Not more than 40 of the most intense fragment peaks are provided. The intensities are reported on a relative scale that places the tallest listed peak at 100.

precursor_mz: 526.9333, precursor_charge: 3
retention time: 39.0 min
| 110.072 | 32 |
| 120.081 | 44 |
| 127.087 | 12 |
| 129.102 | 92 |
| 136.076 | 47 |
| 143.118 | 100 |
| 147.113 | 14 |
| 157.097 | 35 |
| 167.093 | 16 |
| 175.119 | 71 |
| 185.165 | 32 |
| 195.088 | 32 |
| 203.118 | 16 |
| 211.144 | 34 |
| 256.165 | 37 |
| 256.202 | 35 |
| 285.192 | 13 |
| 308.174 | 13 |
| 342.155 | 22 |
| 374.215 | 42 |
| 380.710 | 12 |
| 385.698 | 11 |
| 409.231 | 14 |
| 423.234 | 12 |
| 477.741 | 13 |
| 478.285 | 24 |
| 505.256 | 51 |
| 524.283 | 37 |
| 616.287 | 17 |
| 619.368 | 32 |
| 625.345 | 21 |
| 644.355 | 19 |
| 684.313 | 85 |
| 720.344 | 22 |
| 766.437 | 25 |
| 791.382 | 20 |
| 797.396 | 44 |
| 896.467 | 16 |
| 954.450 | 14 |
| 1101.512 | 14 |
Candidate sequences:
1. (+57.02)-IIGHFYASQMAQR: uncertain
2. IIGH(+57.02)FYASQMAQR: outside chance
The doubt is over which residue is modified.
Assigned peaks, taking the likeliest candidate: y1 (175.119), y3 (374.215), y4 (505.256), y6 (720.344), y7 (791.382), y8 (954.450), y9 (1101.512), b5 (625.345), y5-NH3 (616.287), b6-H2O++ (385.698), a1 (143.118), a2 (256.202), int(GH-CO) (167.093), int(GH) (195.088), int(IGH) (308.174), int(GHF) (342.155), immonium H (110.072), immonium F (120.081), immonium Y (136.076)

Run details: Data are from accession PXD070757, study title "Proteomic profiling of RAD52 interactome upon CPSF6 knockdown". This sample is of Homo sapiens origin. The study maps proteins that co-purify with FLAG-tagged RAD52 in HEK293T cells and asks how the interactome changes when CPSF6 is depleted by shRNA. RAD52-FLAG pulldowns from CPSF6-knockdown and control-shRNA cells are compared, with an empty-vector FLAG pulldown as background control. Experimental condition: strain: HEK293T; material: cells; treatment: RAD52-FLAG bait; extract: anti-FLAG immunoprecipitation. Peptides were produced with trypsin as the protease. The fragmentation method was HCD, and the measurements were made on Q Exactive.